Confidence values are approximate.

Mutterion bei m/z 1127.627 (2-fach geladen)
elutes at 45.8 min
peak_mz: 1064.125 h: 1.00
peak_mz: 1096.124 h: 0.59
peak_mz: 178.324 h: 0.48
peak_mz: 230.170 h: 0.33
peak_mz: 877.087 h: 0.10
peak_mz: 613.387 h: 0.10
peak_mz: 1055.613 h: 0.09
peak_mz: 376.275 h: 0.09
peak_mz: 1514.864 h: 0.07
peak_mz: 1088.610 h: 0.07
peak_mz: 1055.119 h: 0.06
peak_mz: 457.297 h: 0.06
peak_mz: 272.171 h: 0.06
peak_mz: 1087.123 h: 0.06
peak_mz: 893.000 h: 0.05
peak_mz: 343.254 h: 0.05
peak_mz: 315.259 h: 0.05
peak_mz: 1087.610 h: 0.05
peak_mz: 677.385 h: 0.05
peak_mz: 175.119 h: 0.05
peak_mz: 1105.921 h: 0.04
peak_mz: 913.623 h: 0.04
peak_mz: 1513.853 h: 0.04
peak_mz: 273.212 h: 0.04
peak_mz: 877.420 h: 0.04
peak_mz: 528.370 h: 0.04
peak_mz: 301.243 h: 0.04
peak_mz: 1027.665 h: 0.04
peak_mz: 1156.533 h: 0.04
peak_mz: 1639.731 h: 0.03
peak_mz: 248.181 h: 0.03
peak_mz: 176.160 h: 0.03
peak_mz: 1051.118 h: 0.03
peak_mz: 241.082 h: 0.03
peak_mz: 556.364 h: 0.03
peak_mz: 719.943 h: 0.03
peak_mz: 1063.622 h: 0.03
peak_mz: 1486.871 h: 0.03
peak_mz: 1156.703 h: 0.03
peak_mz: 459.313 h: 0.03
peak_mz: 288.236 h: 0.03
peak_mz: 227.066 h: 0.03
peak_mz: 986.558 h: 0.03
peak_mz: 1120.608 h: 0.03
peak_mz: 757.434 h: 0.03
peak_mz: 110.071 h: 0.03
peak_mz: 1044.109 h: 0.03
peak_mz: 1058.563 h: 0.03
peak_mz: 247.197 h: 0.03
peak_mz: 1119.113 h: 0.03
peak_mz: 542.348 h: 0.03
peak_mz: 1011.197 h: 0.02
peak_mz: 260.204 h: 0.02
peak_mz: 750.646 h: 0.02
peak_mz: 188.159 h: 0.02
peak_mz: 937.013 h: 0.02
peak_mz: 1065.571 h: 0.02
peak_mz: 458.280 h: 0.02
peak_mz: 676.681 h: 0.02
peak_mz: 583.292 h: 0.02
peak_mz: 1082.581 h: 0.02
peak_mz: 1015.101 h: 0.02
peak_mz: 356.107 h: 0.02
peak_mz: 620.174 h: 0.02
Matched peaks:
* 376.275 = y1
* 343.254 = b1
* 457.297 = b2
* 556.364 = b3
* 913.623 = b4
* 1027.665 = b5
* 1156.703 = b6
* 1513.853 = b9
* 757.434 = b9²⁺
* 459.313 = y2-CH4SO
* 677.385 = y4-CH4SO
* 315.259 = a1
* 528.370 = a3
* 1119.113 = parent-NH3²⁺
* 230.170 = whole tag
* 1514.864 = b9+i
Ranking: {"(tmt)-LNVK(tmt)NEELDAM(ox)M(ox)K(tmt)": 0.90}
Calculated monoisotopic mass: 2253.2317 Da; Explained intensity: 21%; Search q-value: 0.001; Neutral mass: 2253.239 Da

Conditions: Sample origin: Mus musculus. Proteolysis: trypsin. Mass spectrometer: Orbitrap Fusion Lumos.